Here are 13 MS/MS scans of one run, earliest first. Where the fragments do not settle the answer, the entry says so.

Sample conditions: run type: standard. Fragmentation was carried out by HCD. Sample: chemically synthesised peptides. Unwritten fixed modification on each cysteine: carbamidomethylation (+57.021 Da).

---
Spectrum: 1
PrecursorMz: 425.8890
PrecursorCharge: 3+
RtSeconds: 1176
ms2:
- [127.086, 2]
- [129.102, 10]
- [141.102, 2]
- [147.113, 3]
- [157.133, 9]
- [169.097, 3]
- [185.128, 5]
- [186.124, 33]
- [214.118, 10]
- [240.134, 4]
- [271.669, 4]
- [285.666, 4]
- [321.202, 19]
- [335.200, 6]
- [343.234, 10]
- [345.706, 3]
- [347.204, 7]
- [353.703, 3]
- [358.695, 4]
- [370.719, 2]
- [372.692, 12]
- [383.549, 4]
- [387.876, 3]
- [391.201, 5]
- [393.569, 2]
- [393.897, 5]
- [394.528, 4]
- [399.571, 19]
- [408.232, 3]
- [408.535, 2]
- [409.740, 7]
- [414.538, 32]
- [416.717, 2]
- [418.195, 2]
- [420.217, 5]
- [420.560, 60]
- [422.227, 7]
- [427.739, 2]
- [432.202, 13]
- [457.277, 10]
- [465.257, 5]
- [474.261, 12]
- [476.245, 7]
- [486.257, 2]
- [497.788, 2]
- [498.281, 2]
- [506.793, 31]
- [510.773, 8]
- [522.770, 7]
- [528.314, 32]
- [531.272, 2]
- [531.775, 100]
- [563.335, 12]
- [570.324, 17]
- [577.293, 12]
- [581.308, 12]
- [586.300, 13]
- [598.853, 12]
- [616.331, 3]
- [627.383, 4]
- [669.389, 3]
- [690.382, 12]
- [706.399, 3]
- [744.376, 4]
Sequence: NVDEKLTETAR
Probability correct: 0.99
Modifications: none
Peak annotations: 186.12 (a2) | 214.12 (b2) | 343.23 (internal-KLT) | 347.20 (y3) | 387.88 (y10+++) | 409.74 (y7++) | 420.22 (precursor-NH3+++) | 465.26 (y8-H2O++) | 474.26 (y8++) | 476.25 (y4) | 486.26 (internal-DEKL) | 522.77 (y9-H2O++) | 531.78 (y9++) | 577.29 (y5) | 581.31 (y10++) | 690.38 (y6)

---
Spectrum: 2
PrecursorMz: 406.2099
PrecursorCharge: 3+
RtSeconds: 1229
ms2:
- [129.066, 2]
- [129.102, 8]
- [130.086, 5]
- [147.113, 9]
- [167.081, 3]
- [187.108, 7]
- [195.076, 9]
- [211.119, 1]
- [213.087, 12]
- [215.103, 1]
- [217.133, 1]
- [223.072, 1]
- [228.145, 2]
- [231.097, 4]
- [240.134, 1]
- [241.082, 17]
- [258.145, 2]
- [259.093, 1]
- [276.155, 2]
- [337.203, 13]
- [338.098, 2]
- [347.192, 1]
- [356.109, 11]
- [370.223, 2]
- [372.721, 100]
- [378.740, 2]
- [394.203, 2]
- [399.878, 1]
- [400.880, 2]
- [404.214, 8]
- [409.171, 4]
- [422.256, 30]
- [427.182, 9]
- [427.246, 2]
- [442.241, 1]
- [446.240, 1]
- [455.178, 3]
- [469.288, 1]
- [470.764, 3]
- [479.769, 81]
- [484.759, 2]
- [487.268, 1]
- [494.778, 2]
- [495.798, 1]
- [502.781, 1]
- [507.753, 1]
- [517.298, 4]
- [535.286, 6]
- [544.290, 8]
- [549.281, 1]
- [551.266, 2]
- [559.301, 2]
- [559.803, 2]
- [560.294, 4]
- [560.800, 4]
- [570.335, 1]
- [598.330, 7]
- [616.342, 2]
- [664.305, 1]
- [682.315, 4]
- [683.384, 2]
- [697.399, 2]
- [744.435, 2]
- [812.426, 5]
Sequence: EEDVARLGAEK
Probability correct: 0.99
Modifications: none
Peak annotations: 129.07 (internal-GA) | 129.10 (y1-H2O) | 130.09 (y1-NH3) | 147.11 (y1) | 187.11 (internal-DV-CO) | 215.10 (internal-DV) | 228.15 (internal-AR) | 231.10 (a2) | 241.08 (b2-H2O) | 258.15 (y2-H2O) | 259.09 (b2) | 276.16 (y2) | 337.20 (y6++) | 347.19 (y3) | 356.11 (b3-H2O) | 372.72 (y7++) | 404.21 (y4) | 422.26 (y8++) | 442.24 (internal-DVAR) | 455.18 (b4-H2O) | 470.76 (y9-H2O++) | 479.77 (y9++) | 517.30 (y5) | 535.29 (y10-H2O++) | 544.29 (y10++) | 682.32 (b6-H2O) | 744.44 (y7)

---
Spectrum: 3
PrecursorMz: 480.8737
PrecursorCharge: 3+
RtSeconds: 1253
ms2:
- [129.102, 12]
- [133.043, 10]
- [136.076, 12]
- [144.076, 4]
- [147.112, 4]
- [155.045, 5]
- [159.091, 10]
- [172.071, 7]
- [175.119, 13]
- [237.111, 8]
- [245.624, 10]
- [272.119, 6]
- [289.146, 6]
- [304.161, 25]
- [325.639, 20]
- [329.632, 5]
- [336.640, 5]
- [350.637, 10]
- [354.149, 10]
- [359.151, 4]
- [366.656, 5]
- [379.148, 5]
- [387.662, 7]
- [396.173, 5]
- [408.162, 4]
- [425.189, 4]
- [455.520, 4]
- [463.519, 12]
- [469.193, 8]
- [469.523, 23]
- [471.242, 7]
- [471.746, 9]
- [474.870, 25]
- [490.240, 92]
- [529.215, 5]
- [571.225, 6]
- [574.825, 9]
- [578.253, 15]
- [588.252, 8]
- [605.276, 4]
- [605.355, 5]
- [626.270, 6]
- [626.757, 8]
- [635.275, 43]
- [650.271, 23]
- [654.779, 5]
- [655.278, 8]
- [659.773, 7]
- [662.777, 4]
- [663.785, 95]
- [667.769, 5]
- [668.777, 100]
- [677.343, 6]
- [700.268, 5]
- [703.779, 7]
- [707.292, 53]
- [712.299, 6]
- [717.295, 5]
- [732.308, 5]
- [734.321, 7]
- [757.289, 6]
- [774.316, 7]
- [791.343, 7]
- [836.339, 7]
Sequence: NGNRYEGCWER
Probability correct: 0.99
Modifications: only the fixed ones
Peak annotations: 133.04 (immonium C(cam)) | 136.08 (immonium Y) | 144.08 (a2) | 155.05 (b2-NH3) | 159.09 (immonium W) | 172.07 (b2) | 175.12 (y1) | 237.11 (y3-NH3++) | 245.62 (y3++) | 304.16 (y2) | 325.64 (y4++) | 354.15 (y5++) | 359.15 (b6-NH3++) | 387.66 (b7-NH3++) | 396.17 (b7++) | 425.19 (b4-NH3) | 474.87 (precursor-H2O+++) | 490.24 (y3) | 578.25 (y8++) | 588.25 (b5-NH3) | 605.28 (b5) | 626.27 (y9-H2O++) | 626.76 (y9-NH3++) | 635.28 (y9++) | 650.27 (y4) | 654.78 (y10-H2O++) | 655.28 (y10-NH3++) | 663.79 (y10++) | 707.29 (y5) | 717.30 (b6-NH3) | 734.32 (b6) | 774.32 (b7-NH3) | 791.34 (b7) | 836.34 (y6)

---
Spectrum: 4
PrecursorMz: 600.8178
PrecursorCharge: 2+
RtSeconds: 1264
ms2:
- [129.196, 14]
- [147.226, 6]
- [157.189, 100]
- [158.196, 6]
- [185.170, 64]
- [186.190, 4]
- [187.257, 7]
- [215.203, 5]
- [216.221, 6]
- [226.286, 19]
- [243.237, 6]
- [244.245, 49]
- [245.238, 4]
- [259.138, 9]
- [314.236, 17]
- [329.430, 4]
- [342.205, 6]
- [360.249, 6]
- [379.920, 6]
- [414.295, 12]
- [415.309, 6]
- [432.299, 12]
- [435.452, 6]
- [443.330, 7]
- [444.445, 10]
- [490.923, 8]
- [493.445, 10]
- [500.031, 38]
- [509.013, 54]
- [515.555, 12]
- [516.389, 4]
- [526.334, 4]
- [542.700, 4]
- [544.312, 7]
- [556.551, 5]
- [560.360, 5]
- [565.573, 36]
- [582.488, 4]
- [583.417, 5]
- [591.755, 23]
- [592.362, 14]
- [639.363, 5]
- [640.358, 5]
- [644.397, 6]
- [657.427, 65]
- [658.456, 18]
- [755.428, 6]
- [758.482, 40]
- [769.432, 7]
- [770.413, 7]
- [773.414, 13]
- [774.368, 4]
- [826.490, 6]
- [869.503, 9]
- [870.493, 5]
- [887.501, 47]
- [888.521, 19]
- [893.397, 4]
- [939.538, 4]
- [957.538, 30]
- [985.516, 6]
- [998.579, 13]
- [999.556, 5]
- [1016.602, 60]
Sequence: ALEETPKGMPK
Probability correct: 0.60
Peak annotations: 640.36 (y6-NH3)

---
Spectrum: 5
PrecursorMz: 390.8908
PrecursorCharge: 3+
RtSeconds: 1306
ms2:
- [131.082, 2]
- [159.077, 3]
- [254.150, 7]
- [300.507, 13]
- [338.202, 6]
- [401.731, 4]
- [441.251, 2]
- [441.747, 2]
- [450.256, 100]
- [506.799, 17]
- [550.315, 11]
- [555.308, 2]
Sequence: ASLPTVSSRPR
Probability correct: 0.90
Modifications: none
Peak annotations: 131.08 (a2) | 159.08 (b2) | 254.15 (b3-H2O) | 300.51 (y8+++) | 338.20 (y9+++) | 401.73 (y7++) | 441.25 (b9-H2O++) | 441.75 (y8-NH3++) | 450.26 (b9++) | 506.80 (y9++) | 550.32 (y10++)

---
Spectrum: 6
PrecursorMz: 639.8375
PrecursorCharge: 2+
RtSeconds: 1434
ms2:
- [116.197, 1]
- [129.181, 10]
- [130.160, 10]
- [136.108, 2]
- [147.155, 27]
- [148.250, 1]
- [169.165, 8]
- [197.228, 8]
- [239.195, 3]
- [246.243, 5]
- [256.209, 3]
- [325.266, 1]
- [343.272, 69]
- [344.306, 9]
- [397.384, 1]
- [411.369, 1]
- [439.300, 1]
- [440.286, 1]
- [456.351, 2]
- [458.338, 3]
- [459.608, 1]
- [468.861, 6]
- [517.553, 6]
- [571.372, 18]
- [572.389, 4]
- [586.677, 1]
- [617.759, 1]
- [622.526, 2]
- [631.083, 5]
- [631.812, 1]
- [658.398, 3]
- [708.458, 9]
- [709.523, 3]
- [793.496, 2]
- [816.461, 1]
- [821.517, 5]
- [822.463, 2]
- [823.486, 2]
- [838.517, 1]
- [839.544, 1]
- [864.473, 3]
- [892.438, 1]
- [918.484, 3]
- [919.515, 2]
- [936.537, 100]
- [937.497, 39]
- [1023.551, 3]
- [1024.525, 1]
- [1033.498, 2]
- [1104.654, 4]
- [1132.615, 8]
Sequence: VRTVDSYDPVK
Probability correct: 0.60
Peak annotations: 1033.50 (b9)

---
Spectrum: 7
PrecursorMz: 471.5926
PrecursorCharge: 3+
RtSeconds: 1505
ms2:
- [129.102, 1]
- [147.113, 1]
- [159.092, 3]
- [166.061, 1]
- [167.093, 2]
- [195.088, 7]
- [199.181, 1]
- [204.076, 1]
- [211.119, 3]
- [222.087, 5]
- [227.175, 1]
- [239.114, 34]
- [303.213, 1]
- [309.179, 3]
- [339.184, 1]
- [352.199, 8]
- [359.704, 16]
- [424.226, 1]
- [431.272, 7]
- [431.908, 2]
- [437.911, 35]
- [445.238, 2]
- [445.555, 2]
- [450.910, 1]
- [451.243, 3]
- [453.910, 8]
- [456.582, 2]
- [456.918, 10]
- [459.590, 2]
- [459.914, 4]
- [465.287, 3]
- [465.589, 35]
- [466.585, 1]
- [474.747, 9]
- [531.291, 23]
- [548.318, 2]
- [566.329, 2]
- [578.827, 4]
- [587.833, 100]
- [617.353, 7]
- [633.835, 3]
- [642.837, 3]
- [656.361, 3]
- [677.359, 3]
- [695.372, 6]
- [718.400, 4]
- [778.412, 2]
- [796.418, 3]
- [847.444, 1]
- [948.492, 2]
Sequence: THLLTETWQRK
Probability correct: 0.99
Modifications: none
Peak annotations: 129.10 (y1-H2O) | 147.11 (y1) | 159.09 (immonium W) | 199.18 (internal-LL-CO) | 211.12 (a2) | 227.18 (internal-LL) | 239.11 (b2) | 303.21 (y2) | 309.18 (y4++) | 339.18 (b6-H2O++) | 352.20 (b3) | 359.70 (y5++) | 424.23 (y6++) | 431.27 (y3) | 437.91 (y10+++) | 465.29 (b4) | 465.59 (precursor-H2O+++) | 474.75 (y7++) | 531.29 (y8++) | 548.32 (b5-H2O) | 566.33 (b5) | 578.83 (y9-H2O++) | 587.83 (y9++) | 617.35 (y4) | 633.84 (b10++) | 656.36 (y10++) | 677.36 (b6-H2O) | 695.37 (b6) | 718.40 (y5) | 778.41 (b7-H2O) | 796.42 (b7) | 847.44 (y6) | 948.49 (y7)

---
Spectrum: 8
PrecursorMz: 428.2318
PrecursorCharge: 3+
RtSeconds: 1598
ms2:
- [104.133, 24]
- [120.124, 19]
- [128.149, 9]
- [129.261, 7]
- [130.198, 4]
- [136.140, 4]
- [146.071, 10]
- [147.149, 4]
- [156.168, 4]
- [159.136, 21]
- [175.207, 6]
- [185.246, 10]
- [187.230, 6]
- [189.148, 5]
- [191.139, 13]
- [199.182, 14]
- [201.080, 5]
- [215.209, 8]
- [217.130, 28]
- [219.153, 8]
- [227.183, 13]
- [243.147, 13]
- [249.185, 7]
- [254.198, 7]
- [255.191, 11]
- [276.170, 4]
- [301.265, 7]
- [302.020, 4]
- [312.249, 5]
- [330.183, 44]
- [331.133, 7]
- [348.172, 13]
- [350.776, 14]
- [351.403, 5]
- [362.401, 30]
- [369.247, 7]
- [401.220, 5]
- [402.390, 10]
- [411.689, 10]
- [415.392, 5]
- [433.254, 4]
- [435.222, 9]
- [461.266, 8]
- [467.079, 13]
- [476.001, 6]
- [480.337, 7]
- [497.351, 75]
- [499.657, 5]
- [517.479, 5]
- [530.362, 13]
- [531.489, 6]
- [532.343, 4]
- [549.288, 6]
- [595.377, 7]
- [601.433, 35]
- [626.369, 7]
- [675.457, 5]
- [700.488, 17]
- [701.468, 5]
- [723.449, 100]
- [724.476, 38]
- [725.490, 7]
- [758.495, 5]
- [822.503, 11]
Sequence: MSELVPEPRPK
Probability correct: 0.60
Peak annotations: 626.37 (y5)

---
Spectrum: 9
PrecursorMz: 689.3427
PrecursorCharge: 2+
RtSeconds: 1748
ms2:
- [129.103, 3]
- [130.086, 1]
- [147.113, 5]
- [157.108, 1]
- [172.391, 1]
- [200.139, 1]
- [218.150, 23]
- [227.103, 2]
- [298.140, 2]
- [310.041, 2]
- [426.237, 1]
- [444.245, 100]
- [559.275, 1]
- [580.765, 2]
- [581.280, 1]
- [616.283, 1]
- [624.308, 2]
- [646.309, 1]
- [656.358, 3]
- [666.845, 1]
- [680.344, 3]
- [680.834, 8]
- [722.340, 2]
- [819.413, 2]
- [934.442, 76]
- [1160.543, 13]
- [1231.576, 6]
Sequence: RIWAEYDPEAK
Probability correct: 0.99
Modifications: none
Peak annotations: 129.10 (y1-H2O) | 130.09 (y1-NH3) | 147.11 (y1) | 200.14 (y2-H2O) | 218.15 (y2) | 227.10 (internal-PE) | 298.14 (internal-PEA) | 426.24 (y4-H2O) | 444.25 (y4) | 559.28 (y5) | 580.77 (b9++) | 616.28 (b10++) | 656.36 (b5) | 680.34 (precursor-H2O++) | 680.83 (precursor-NH3++) | 722.34 (y6) | 819.41 (b6) | 934.44 (b7) | 1160.54 (b9) | 1231.58 (b10)

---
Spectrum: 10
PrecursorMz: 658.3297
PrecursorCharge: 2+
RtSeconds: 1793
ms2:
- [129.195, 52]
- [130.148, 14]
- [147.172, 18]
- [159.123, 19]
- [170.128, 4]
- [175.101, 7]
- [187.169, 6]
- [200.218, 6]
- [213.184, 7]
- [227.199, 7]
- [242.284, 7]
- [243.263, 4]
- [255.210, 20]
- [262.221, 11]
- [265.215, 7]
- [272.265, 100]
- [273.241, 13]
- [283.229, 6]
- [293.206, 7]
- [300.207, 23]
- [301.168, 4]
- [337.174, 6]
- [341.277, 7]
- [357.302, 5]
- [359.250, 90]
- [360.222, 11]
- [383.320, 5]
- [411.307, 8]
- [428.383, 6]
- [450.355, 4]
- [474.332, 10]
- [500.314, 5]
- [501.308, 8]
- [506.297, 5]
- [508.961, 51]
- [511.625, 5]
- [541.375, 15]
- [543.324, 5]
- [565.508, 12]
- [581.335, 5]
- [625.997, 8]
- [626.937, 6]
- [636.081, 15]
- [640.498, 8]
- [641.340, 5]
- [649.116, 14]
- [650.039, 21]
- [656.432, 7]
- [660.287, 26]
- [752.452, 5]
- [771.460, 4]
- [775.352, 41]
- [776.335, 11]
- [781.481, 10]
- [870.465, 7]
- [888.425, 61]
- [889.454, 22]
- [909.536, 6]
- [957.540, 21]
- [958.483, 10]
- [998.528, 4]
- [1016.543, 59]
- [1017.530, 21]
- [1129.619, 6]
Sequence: WIKIDGEDPDK
Probability correct: 0.60
Peak annotations: 660.29 (y6)

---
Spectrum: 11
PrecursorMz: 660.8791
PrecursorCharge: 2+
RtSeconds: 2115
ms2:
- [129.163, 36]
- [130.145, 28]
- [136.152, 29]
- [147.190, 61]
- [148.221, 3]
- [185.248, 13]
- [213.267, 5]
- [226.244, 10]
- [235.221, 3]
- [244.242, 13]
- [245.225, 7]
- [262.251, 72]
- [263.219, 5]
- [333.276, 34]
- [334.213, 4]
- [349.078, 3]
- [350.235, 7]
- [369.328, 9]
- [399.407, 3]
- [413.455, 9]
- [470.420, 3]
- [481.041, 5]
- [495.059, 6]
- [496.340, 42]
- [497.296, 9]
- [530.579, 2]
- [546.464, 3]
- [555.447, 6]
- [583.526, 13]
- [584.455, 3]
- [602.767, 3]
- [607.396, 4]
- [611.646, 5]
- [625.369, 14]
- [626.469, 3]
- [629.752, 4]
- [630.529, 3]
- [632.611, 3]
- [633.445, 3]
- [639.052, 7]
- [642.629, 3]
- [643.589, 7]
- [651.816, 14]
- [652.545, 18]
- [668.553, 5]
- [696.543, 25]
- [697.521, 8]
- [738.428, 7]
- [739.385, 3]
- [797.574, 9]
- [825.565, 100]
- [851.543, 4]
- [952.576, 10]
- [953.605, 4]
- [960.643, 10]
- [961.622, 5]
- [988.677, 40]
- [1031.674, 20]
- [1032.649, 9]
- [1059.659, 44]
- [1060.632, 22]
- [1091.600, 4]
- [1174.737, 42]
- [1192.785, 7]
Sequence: VIRTILEYADK
Probability correct: 0.60
Peak annotations: no assignments

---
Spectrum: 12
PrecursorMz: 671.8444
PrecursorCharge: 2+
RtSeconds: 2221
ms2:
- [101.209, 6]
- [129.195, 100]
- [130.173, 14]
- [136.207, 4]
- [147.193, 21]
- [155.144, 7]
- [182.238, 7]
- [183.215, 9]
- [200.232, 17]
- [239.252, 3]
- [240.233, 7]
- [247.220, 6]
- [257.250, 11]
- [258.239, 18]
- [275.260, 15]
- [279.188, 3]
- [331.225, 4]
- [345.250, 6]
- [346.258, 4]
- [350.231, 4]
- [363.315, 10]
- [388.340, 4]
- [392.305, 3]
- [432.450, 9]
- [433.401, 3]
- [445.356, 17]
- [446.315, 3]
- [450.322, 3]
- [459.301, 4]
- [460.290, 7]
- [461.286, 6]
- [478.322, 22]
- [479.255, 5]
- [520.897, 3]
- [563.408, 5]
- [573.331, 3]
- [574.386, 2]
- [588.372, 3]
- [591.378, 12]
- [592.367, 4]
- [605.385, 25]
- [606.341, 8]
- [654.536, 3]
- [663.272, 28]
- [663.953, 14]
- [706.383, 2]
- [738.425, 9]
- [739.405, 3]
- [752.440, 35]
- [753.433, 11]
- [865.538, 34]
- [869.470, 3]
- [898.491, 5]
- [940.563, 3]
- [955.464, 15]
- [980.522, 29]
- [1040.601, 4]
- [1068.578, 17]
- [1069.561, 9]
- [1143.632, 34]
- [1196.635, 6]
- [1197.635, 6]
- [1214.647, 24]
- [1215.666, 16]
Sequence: KAYDLFCGLQK
Probability correct: 0.60
Peak annotations: no assignments

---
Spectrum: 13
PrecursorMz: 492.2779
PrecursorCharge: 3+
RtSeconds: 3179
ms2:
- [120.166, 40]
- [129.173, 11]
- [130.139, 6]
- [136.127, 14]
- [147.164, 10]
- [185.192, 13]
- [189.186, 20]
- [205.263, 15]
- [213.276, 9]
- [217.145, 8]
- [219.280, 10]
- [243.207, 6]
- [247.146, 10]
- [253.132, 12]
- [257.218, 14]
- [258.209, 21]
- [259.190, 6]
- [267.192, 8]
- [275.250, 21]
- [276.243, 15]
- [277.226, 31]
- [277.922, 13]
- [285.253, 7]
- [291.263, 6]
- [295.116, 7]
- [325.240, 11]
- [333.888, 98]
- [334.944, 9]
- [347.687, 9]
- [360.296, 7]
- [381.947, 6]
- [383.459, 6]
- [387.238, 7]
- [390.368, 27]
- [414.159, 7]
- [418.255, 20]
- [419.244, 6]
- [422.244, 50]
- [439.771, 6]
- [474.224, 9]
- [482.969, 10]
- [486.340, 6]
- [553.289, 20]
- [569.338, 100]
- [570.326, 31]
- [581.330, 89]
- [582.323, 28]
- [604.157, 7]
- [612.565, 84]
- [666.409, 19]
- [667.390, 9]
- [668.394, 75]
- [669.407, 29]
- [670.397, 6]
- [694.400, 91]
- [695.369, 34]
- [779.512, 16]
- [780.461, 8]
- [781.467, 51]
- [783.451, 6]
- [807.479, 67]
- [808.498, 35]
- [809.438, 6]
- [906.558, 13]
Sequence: FRNYLLVFFQK
Probability correct: 0.60
Peak annotations: 347.69 (b5++) | 422.24 (y3) | 781.47 (y6)